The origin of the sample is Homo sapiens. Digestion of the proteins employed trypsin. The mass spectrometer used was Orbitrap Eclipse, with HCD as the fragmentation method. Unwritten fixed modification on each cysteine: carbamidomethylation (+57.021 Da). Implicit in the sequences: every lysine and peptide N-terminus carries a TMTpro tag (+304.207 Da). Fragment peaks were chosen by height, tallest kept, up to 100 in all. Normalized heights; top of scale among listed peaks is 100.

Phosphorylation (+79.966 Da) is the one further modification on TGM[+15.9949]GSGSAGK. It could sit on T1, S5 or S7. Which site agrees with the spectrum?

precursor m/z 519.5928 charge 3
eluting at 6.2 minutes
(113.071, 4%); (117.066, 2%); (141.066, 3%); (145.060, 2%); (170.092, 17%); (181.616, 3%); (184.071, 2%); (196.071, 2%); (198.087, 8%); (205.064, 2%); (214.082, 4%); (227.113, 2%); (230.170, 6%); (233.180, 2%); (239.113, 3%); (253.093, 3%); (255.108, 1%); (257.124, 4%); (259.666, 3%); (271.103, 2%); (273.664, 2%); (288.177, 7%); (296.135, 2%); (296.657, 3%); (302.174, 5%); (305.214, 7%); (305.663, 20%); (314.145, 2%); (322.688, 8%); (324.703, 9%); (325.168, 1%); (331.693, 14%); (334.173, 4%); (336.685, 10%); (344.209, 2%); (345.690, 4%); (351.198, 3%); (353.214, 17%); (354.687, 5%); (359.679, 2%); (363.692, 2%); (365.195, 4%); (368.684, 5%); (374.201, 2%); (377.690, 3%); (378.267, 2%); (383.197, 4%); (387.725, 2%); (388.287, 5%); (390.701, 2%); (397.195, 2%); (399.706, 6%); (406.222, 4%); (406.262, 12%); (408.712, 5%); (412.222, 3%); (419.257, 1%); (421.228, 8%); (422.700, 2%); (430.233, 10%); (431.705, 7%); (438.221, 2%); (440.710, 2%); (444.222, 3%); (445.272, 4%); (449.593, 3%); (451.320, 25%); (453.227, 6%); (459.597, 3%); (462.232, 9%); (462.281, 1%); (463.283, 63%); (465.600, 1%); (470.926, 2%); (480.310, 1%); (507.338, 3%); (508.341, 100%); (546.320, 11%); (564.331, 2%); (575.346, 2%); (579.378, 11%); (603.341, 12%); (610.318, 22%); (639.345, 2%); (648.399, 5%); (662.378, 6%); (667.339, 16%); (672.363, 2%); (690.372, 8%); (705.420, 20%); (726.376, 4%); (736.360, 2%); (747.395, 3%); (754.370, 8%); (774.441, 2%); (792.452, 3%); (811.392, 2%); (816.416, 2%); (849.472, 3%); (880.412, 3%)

S7, not S5, is consistent with b5 at 754.370 and b6 at 811.392. Checked against b2 at 463.283, b3 at 610.318 and b4 at 667.339: S7 fits, no fit for T1. Site = S7; peptide = TGM[+15.9949]GSGS[+79.9663]AGK.

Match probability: 99%
Assigned peaks: 117.066 is internal-GS-CO; 145.060 is internal-GS; 205.064 is internal-GM[+15.9949]; 305.214 is cleaved tag; 324.703 is y4-H3PO4^2; 353.214 is y5-H3PO4^2; 378.267 is a1; 406.262 is b1; 445.272 is b2-H2O; 451.320 is y1; 463.283 is b2; 508.341 is y2; 546.320 is b3-CH4SO; 579.378 is y3; 603.341 is b4-CH4SO; 610.318 is b3; 639.345 is a4; 648.399 is y4-H3PO4; 667.339 is b4; 690.372 is b5-CH4SO; 705.420 is y5-H3PO4; 726.376 is a5; 736.360 is b5-H2O; 747.395 is b6-CH4SO; 754.370 is b5; 792.452 is y6-H3PO4; 811.392 is b6; 849.472 is y7-H3PO4; 880.412 is b7-H3PO4